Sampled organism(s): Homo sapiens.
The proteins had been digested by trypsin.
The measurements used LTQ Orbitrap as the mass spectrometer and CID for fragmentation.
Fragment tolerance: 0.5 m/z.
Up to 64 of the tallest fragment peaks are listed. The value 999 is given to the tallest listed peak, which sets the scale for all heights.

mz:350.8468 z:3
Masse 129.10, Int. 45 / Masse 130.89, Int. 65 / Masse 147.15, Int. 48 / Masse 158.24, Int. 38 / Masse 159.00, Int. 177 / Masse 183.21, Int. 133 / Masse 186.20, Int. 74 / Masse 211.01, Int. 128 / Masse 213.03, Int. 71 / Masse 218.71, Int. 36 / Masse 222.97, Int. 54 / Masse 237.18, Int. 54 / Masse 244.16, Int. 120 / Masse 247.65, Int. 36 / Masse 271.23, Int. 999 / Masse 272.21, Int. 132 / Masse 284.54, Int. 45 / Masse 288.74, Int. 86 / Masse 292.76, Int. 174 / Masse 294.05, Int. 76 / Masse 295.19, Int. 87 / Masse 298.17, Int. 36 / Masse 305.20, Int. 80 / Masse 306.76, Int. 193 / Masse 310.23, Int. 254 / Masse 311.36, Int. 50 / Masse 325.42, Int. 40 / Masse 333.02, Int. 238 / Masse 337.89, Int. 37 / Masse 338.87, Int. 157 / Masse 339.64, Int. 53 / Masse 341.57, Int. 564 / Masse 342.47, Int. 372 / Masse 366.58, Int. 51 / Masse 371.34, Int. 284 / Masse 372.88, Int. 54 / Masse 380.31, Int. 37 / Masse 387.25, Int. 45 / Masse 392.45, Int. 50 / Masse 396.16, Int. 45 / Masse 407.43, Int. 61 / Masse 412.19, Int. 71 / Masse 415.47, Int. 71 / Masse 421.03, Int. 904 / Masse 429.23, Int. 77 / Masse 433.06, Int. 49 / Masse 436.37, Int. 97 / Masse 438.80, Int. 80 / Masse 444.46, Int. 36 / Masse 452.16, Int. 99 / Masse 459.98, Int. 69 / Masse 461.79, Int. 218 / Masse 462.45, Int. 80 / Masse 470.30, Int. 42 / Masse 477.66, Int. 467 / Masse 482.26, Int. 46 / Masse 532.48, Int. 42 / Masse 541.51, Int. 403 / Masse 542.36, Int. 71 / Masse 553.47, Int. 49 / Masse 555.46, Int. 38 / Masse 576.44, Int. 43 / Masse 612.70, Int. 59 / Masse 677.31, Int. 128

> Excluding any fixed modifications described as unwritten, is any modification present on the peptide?
No, there is none to report.

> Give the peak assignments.
421.03 = y(6)^2, 477.66 = y(7)^2, 371.34 = b(6)^2, 310.23 = y(2), 306.76 = b(5)^2, 183.21 = a(2), 211.01 = b(2), 677.31 = y(5), 288.74 = y(4)^2, 147.15 = y(1)

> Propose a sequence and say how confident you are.
PLYTHEYK
Estimated probability: 99%
Other contenders: -

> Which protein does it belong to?
Translocation protein SEC62 (SEC62, Q99442), residues 280 to 287.

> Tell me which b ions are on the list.
b2, b5 and b6.